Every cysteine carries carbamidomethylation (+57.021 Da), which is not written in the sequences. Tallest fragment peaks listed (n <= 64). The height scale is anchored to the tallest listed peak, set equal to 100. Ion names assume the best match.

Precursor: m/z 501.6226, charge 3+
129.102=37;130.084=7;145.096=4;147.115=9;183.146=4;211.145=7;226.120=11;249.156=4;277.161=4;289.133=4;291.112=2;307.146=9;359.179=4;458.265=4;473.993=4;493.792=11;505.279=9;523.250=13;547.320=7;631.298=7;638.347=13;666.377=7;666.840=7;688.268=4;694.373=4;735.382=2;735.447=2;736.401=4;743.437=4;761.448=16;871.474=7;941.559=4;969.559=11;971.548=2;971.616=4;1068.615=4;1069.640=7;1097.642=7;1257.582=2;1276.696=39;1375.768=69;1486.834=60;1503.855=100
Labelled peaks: 129.102 = y1-H2O; 130.084 = y1-NH3; 147.115 = y1; 211.145 = b2-NH3; 289.133 = y2-H2O; 307.146 = y2; 505.279 = y4; 638.347 = y10 2+; 1097.642 = b9
Top hit: KVVLRLECVVCK (0.90)
Molecular formula: C65H119N19O17S2
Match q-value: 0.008
Observed mass: 1501.846 Da
Order taken from the database: K1-V2, V3-C8

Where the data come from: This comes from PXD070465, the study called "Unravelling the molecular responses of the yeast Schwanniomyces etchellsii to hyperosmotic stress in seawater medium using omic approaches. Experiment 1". Conditions of this sample: organism: Schwanniomyces etchellsii; strain: CECT 11406; material: yeast cells. Proteins were digested with trypsin. Run on TripleTOF 6600+.